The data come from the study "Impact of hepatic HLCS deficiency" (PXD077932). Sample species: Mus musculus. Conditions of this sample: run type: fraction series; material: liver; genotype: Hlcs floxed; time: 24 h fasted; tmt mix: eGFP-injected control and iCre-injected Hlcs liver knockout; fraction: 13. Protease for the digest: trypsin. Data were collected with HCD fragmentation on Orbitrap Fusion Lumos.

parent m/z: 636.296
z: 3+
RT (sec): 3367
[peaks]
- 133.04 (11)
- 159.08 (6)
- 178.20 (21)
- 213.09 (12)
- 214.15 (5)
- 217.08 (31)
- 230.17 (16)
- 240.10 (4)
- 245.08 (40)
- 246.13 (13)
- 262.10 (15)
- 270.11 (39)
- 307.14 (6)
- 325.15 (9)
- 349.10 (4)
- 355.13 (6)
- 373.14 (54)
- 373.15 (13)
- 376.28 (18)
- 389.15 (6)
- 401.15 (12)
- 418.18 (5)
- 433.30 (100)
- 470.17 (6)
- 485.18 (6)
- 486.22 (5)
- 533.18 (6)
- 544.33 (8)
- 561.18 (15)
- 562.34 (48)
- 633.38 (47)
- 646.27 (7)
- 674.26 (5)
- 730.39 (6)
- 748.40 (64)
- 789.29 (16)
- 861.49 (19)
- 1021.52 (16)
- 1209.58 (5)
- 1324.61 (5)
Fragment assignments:
mz,ion
376.28,y(1)
433.30,y(2)
562.34,y(3)
633.38,y(4)
748.40,y(5)
861.49,y(6)
1021.52,y(7)
1209.58,y(9)
1324.61,y(10)
245.08,b(2)
373.14,b(3)
486.22,b(4)
544.33,y(3)-H2O
730.39,y(5)-H2O
355.13,b(3)-H2O
217.08,a(2)
213.09,internal PD
270.11,internal PDG
349.10,internal GMC(+57.02)
389.15,internal C(+57.02)ID
401.15,internal PDGM
561.18,internal PDGMC(+57.02)
674.26,internal PDGMC(+57.02)I
133.04,imm(C(cam))
230.17,intact tag
Proposed sequence: DEQIPDGMC(+57.02)IDAEGK(+229.16)
Chance of being right: 0.99
Other candidates: -
PTMs: carbamidomethylation on C9 and a TMT 6/10/11-plex tag on K15
Theoretical neutral mass: 1905.8651 Da
Source protein: Regucalcin (Rgn, Q64374)
Position in protein: 199-213
Species: Mus musculus
Precursor neutral mass: 1905.866 Da